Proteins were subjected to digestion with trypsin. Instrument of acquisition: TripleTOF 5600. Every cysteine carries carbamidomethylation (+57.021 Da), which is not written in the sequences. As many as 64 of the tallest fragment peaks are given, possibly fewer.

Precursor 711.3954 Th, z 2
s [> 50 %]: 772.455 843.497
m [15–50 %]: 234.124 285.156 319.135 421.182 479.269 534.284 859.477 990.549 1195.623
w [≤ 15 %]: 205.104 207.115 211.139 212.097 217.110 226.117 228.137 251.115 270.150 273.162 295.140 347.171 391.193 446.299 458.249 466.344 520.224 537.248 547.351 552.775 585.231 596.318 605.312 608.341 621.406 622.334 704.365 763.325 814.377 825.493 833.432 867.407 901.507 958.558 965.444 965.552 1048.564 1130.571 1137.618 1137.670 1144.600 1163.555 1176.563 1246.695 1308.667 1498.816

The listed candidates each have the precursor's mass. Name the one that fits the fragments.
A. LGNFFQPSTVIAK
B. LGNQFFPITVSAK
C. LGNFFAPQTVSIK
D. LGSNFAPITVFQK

Answer: C, LGNFFAPQTVSIK. Count of matched b and y ions: 4 for A, 2 for B, 7 for C and 0 for D.

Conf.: 99%
Peak annotations: 226.117 (int. PQ), 285.156 (b_3), 446.299 (y_4), 547.351 (y_5), 772.455 (y_7), 825.493 (y_8-H2O), 843.497 (y_8), 990.549 (y_9), 1137.618 (y_10), 1144.600 (b_11-H2O)